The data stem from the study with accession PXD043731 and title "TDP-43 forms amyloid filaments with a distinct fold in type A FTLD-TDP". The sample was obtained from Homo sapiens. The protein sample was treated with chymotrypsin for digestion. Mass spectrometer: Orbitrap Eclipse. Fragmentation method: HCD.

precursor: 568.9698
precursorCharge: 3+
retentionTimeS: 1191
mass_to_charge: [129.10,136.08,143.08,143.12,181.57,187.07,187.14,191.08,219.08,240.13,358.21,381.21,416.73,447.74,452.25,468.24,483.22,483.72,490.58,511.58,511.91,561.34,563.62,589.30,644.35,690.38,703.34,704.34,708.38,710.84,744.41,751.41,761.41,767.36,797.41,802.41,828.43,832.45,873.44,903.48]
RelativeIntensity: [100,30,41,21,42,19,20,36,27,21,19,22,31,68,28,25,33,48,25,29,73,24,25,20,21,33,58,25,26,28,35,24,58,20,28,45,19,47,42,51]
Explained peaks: 143.08 = internal AA; 187.07 = y2-NH3; 191.08 = a2; 219.08 = b2; 358.21 = internal TKQ; 381.21 = y7^2; 416.73 = y8^2; 452.25 = y9^2; 561.34 = y5; 644.35 = y13^2; 690.38 = y6; 703.34 = b7; 708.38 = y14^2; 751.41 = b15^2; 761.41 = y7; 802.41 = b8; 832.45 = y8; 873.44 = b9; 903.48 = y9
Leading candidate: SMAKEGVVAAAEKTKQG, almost certain, 99%
Modified residues: none | Calculated monoisotopic mass: 1703.8876 Da | Bond coverage: 10 of 16 | From protein: Beta-synuclein (SNCB, Q16143) | Residues: 9-25 | Residues whose order the peaks leave open: S1-M2, E5-V7, K13-K15, Q16-G17